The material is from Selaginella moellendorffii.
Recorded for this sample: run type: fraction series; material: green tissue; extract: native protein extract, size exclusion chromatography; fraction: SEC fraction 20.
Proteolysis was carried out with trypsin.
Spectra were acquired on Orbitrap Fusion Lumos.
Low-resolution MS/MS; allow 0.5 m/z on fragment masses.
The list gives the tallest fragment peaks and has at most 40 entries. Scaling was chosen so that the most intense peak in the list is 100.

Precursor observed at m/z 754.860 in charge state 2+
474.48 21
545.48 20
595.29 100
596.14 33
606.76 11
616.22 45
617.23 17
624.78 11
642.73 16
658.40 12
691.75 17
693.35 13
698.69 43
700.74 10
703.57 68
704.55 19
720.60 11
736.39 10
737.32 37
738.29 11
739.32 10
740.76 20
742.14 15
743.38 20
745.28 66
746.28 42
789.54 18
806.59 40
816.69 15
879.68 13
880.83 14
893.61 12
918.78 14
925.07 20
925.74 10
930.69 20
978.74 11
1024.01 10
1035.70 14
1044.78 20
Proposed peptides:
- DYWNNISAAGLER (0.99)
Formula: C66H97N19O22; Backbone bonds with an ion: 8 of 12; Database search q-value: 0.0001; Source protein: Sucrose synthase (SUS, D8S781); Residues: 749-761; Taxon: Selaginella moellendorffii; Measured neutral mass: 1507.705 Da
Fragment annotation: y4 = 474.48, y5 = 545.48, y11(2+) = 616.22, b5 = 693.35, y7 = 703.57, y7 M+1 = 704.55, b6-NH3 = 789.54, b6 = 806.59, y8 = 816.69, b7 = 893.61, y9 = 930.69, b9 = 1035.70, y10 = 1044.78